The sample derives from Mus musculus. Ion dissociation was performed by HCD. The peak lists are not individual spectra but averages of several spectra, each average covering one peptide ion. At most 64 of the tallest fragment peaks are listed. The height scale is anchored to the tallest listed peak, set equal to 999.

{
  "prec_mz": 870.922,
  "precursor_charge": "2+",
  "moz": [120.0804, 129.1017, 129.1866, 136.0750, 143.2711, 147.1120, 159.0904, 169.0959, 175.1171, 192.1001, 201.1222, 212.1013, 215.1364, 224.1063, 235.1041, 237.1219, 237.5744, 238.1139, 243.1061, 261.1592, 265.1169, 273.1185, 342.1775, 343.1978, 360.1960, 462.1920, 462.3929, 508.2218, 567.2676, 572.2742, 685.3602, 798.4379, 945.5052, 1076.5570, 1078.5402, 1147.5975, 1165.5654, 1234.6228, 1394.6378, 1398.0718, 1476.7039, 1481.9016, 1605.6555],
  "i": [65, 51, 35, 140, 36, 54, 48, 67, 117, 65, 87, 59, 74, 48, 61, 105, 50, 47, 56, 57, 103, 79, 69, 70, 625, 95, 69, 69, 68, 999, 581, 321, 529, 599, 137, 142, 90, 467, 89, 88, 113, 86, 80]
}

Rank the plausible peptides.
YTGNASAMFILPDQGR, confident, 99%

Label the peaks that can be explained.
{"120.0804": "F immonium", "136.0750": "Y immonium", "175.1171": "y1", "237.1219": "a2", "243.1061": "internal GNA", "261.1592": "internal FI", "265.1169": "b2", "273.1185": "internal TGN", "360.1960": "y3", "572.2742": "y5", "685.3602": "y6", "798.4379": "y7", "945.5052": "y8", "1076.5570": "y9", "1147.5975": "y10", "1234.6228": "y11", "1476.7039": "y14"}

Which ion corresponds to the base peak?
At m/z 572.2742 the ion is y5, which denotes the last 5 residues (PDQGR), charge 1+.

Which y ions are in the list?
y1, y3, y5, y6, y7, y8, y9, y10, y11 and y14.

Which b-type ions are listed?
b2.